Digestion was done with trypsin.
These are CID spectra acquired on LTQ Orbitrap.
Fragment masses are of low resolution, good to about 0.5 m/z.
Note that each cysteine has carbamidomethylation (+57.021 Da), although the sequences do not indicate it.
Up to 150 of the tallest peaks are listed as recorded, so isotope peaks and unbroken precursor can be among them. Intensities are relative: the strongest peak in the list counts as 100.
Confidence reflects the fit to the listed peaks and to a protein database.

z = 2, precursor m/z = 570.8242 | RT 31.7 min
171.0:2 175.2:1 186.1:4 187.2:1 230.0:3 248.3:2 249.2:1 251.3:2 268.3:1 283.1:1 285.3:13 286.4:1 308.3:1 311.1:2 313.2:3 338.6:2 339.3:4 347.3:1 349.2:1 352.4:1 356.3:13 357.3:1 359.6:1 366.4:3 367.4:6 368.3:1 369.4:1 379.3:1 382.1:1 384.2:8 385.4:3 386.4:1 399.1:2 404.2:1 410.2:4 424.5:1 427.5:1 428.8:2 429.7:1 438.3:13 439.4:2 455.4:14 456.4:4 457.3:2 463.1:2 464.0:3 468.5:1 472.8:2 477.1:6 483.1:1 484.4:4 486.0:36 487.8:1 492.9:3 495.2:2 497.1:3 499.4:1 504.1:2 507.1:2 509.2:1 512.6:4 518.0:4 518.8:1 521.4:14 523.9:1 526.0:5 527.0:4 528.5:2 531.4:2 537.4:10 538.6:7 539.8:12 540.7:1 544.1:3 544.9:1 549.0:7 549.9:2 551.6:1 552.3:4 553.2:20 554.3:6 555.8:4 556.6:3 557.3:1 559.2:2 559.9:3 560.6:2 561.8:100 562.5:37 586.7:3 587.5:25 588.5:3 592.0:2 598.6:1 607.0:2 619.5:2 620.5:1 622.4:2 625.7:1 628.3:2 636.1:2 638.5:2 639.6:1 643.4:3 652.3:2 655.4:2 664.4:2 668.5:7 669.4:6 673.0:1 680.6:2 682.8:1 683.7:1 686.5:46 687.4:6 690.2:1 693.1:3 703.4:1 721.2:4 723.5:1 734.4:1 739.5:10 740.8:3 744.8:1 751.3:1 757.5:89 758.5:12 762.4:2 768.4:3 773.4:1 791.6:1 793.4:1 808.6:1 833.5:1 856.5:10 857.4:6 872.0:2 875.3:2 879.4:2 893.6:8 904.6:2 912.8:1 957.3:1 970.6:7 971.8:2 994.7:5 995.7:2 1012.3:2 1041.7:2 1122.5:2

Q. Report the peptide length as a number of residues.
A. The peptide has 11 residues.

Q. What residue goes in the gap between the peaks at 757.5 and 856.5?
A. The observed gap, 99.0, agrees with the residue mass of valine (V), 99.1.

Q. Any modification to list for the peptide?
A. No, there is none to report.

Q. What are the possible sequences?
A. VANVAVTTHTK [99%]

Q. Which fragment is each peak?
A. parent-H2O++ = 561.8; y7 = 757.5; y6 = 686.5; y9++ = 486.0; y5 = 587.5; y10++ = 521.4; b5 = 455.4; b3 = 285.3; a4 = 356.3; b5-NH3 = 438.3; y7 isotope = 758.5; b6-NH3 = 537.4; y8 = 856.5; b8-NH3 or y7-H2O = 739.5; b4 = 384.2; b9 = 893.6; y6-H2O = 668.5; y9 = 970.6; y8 isotope = 857.4; y6 isotope = 687.4; b10 = 994.7; b5 isotope = 456.4; b4-H2O = 366.4; y5 isotope = 588.5; b5-NH3 isotope = 439.4; y8++ = 428.8; y10 = 1041.7; y9 isotope = 971.8; b10 isotope = 995.7

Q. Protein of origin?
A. Alpha-D-ribose 1-methylphosphonate 5-phosphate C-P lyase (E0H31_12360, A0A2L1D5Q0, Rhizobium leguminosarum), residues 89 to 99; it is shared, with other genes numbering 1.